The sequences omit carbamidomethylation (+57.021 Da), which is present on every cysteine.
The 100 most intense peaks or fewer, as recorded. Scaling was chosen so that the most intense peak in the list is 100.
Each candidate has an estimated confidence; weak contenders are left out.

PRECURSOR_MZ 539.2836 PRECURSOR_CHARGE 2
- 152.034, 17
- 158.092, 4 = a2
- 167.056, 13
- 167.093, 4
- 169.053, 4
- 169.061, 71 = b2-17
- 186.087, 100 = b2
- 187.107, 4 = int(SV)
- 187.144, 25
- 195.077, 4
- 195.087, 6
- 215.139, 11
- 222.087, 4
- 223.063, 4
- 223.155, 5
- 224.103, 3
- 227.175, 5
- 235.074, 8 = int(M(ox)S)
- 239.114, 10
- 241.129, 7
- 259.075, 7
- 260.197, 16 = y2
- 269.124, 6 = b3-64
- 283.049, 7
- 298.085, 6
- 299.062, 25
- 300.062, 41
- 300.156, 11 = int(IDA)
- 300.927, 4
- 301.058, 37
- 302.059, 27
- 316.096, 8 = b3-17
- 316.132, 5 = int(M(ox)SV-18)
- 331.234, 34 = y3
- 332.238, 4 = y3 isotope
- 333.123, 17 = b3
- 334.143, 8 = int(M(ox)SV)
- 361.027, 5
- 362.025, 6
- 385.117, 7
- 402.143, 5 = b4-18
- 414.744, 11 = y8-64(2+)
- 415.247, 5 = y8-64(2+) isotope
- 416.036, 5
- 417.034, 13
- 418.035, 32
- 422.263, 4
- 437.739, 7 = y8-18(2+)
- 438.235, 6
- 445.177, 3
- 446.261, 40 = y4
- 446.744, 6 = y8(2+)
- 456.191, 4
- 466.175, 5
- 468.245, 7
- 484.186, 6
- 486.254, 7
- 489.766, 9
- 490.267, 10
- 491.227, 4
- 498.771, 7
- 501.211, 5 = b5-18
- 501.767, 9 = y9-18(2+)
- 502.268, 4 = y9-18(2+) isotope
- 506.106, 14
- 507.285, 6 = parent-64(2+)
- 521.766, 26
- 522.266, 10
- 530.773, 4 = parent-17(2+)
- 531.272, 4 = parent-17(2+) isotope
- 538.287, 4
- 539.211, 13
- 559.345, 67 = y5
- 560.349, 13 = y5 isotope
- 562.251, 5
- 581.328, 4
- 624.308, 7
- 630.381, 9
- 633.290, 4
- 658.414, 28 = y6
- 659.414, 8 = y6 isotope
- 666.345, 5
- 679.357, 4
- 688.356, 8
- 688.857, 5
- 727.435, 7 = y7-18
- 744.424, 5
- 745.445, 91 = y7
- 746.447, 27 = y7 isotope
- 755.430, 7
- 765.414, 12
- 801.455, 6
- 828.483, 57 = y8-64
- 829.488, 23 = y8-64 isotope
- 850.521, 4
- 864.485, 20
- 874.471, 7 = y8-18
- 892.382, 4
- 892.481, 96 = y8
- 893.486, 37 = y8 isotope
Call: GQM(ox)SVIDALK (medium); else GQM(ox)SVLDALK (very low)
These differ only by I and L, which have the same mass.

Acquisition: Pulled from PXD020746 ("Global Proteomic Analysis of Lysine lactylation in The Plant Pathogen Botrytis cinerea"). Sample details: organism: Botrytis cinerea; strain: B05.10; material: mycelium; genotype: wild type; medium: YEPD; extract: anti-lactyllysine enriched tryptic peptides. Digestion: trypsin. Spectra from Q Exactive HF, fragmentation method HCD.